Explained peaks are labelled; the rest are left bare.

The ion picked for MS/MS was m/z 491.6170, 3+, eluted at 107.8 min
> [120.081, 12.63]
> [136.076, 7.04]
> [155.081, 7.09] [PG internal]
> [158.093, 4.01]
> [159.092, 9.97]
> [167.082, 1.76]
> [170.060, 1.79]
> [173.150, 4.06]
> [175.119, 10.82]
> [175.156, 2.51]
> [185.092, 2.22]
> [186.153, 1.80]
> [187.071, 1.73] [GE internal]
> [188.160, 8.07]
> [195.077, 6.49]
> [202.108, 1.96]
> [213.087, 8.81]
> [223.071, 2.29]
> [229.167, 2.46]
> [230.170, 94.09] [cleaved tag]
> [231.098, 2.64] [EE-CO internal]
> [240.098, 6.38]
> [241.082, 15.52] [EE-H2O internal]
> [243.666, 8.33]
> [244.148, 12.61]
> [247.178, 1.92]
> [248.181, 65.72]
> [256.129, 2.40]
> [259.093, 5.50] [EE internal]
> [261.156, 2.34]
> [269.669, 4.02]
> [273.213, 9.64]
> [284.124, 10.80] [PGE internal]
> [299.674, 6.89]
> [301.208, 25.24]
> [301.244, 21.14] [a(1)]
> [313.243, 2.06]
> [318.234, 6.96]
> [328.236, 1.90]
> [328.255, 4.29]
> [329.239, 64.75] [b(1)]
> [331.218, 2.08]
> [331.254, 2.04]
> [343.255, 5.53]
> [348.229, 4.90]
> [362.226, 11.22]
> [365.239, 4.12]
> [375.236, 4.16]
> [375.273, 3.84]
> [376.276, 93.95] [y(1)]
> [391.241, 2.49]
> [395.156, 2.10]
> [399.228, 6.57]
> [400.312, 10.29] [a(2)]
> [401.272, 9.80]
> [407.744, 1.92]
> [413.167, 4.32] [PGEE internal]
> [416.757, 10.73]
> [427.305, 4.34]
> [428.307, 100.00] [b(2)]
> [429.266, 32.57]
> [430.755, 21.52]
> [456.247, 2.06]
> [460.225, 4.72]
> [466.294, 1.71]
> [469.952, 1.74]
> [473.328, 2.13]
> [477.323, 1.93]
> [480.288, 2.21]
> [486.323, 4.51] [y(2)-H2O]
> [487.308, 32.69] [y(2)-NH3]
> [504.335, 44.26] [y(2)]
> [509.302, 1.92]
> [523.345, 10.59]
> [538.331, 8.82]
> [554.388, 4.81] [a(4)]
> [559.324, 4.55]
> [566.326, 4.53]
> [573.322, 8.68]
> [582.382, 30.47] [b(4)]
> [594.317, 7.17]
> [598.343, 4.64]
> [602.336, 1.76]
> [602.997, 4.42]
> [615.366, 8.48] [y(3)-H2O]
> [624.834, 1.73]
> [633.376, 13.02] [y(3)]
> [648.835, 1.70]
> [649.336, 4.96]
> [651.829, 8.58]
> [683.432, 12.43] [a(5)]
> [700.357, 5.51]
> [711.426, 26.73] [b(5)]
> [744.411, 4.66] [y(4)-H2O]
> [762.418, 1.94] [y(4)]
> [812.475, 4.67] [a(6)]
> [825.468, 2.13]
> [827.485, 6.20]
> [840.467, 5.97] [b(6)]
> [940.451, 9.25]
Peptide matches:
  (tmt)-VVPGEEEQK(tmt) | 0.99
Chemical formula: C59[13C]8H111N13[15N]2O21
Share of listed intensity explained: 56%
Cleavages seen: 7 of 8
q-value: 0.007
Protein match: Tissue-type plasminogen activator (PLAT, P00750)
Organism: Homo sapiens
Precursor neutral mass: 1471.829 Da

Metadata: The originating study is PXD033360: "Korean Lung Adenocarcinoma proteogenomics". Sample: Homo sapiens. The peptides result from digestion with trypsin. The peptide ions were fragmented by HCD; the mass spectrometer was Q Exactive.